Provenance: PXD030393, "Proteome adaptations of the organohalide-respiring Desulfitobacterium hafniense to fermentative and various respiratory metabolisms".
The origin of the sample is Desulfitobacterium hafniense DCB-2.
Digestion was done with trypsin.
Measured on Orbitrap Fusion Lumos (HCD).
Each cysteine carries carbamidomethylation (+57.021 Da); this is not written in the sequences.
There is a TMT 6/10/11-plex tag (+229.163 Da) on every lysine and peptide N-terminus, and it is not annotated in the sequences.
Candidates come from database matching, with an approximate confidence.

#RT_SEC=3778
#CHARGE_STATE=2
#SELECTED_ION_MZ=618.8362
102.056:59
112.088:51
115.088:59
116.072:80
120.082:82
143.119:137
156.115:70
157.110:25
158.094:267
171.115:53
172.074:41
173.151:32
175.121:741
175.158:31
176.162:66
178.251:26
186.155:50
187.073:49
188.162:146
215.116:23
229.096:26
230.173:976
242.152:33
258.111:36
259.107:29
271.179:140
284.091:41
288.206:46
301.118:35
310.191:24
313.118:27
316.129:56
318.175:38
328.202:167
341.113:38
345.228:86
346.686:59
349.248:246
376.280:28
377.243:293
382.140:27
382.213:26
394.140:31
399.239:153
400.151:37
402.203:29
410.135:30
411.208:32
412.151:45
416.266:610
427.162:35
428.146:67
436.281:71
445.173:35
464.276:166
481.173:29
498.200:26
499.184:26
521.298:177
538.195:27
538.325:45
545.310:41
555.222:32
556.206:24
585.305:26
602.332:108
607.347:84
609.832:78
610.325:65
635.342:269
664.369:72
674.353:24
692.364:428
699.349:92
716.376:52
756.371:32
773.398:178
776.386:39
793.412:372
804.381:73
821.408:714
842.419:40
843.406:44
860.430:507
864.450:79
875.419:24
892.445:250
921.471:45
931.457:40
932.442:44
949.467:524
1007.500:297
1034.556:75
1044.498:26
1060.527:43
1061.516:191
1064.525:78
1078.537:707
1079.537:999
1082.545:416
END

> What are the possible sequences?
FSGNGEAGLR (secure, 99%)

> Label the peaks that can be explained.
Imm-E (102.06), Imm-R-NH3 (112.09), Imm-F (120.08), internal GL-CO (143.12), y1-H2O (157.11), y1-NH3 (158.09), internal GL (171.12), internal GN (172.07), y1 (175.12), internal GE (187.07), internal GNG (229.10), tag ion (230.17), internal AGL (242.15), internal GEA (258.11), internal SGN (259.11), y2-NH3 (271.18), y2 (288.21), internal NGE (301.12), internal SGNG (316.13), y3-NH3 (328.20), y3 (345.23), a1 (349.25), b1 (377.24), y4-NH3 (399.24), y4 (416.27), a2 (436.28), b2 (464.28), b3 (521.30), y5 (545.31), y6-NH3 (585.31), y6 (602.33), a4 (607.35), p-H2O(2+) (609.83), p-NH3(2+) (610.33), b4 (635.34), a5 (664.37), b5-H2O (674.35), b5 (692.36), y7-NH3 (699.35), y7 (716.38), y8-NH3 (756.37), y8 (773.40), a6 (793.41), b6-NH3 (804.38), b6 (821.41), y9-H2O (842.42), y9-NH3 (843.41), y9 (860.43), a7 (864.45), b7-NH3 (875.42), b7 (892.45), a8 (921.47), b8-H2O (931.46), b8-NH3 (932.44), b8 (949.47)

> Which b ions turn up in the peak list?
b1, b2, b3, b4, b5, b6, b7 and b8.

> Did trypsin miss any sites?
No missed cleavages.